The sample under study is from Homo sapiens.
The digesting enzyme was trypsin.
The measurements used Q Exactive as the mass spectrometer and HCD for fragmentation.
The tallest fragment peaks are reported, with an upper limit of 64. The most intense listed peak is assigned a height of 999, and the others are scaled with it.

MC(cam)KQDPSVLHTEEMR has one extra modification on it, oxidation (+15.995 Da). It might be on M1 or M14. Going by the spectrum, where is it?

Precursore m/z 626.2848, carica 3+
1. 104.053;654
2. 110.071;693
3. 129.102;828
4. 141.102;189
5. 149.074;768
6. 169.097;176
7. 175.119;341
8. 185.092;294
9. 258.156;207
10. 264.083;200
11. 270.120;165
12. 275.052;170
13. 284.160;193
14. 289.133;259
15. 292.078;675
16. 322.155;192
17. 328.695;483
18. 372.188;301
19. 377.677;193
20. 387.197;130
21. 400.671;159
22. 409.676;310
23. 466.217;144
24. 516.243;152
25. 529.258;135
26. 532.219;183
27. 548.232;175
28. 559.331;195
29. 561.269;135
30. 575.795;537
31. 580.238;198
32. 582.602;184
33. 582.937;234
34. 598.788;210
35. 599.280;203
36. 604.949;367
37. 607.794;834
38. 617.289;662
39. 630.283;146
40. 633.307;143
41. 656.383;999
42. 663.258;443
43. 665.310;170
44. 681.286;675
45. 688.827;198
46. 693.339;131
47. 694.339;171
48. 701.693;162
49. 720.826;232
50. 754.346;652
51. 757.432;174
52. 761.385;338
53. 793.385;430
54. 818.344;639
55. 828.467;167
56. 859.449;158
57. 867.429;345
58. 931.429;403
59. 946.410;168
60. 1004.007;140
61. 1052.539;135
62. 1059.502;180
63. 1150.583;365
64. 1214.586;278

Judged by b2 at 292.078, y10^2 at 607.794 and y5 at 681.286, the fit is to M14 and not to M1. M14 bears the modification, and the peptide is MC(cam)KQDPSVLHTEEM(ox)R.

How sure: 0.99
Peak labels:
607.794 → y10^2
110.071 → imm H
292.078 → b2
681.286 → y5
617.289 → y5-CH4SO
104.053 → imm M
754.346 → y6-CH4SO
818.344 → y6
575.795 → y10-CH4SO^2
663.258 → b5
793.385 → y13^2
931.429 → y7
604.949 → prec-CH4SO^3
1150.583 → y10-CH4SO
867.429 → y7-CH4SO
175.119 → y1
761.385 → y13-CH4SO^2
409.676 → y6^2
372.188 → int(KQD)
185.092 → int(PS)
1214.586 → y10
289.133 → int(C(cam)K)
582.937 → y14^3 13C
720.826 → y12-NH3^2
258.156 → y2-CH4SO
599.280 → y10-NH3^2
264.083 → a2
580.238 → y4
377.677 → y6-CH4SO^2
284.160 → int(PSV)
322.155 → y2
582.602 → y14^3
532.219 → int(C(cam)KQD)
1059.502 → b9
548.232 → b4
665.310 → y11^2
946.410 → b8
400.671 → y6-H2O^2
516.243 → y4-CH4SO
466.217 → y7^2
633.307 → y11-CH4SO^2
529.258 → y13^3
387.197 → y3-CH4SO